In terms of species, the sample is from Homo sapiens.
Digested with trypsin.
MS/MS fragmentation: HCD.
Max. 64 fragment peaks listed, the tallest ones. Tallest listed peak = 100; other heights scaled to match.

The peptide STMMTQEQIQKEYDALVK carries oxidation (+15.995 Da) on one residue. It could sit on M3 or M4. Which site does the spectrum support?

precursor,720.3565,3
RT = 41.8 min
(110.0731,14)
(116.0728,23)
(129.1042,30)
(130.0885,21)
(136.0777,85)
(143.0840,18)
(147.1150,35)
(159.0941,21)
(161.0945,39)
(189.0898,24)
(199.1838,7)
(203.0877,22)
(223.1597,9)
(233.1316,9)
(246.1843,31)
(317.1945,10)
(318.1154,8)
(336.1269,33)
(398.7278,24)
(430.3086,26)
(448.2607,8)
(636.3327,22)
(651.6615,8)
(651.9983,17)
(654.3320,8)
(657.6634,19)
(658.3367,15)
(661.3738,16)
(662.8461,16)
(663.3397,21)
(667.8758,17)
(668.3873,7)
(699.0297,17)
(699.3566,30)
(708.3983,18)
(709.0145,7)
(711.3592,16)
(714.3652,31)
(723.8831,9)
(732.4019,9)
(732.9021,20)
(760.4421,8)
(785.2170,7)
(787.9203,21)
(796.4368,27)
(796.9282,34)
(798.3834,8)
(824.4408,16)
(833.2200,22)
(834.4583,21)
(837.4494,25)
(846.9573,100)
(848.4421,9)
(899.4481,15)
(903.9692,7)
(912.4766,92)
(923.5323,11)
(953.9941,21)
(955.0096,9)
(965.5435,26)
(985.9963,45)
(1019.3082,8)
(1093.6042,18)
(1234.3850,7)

It sits on M3: STM[Oxidation]MTQEQIQKEYDALVK. A modification at M3 accounts for b(3) at 336.1269 and y(15)++ at 912.4766, whereas one at M4 does not.

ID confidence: near certain, 99%
Interpreted peaks: y(1)-H2O = 129.1042, y(1)-NH3 = 130.0885, Y immonium = 136.0777, y(1) = 147.1150, a(2) = 161.0945, b(2) = 189.0898, y(2) = 246.1843, b(3)-H2O = 318.1154, b(3) = 336.1269, y(4) = 430.3086, y(16)+++ = 657.6634, y(11)++ = 667.8758, prec-CH4SO+++ = 699.0297, y(6) = 708.3983, y(12)-NH3++ = 723.8831, y(12)++ = 732.4019, y(13)-NH3++ = 787.9203, y(13)++ = 796.4368, y(7) = 837.4494, y(14)++ = 846.9573, y(15)-NH3++ = 903.9692, y(15)++ = 912.4766, y(16)-CH4SO++ = 953.9941, y(8) = 965.5435, y(16)++ = 985.9963, y(9) = 1093.6042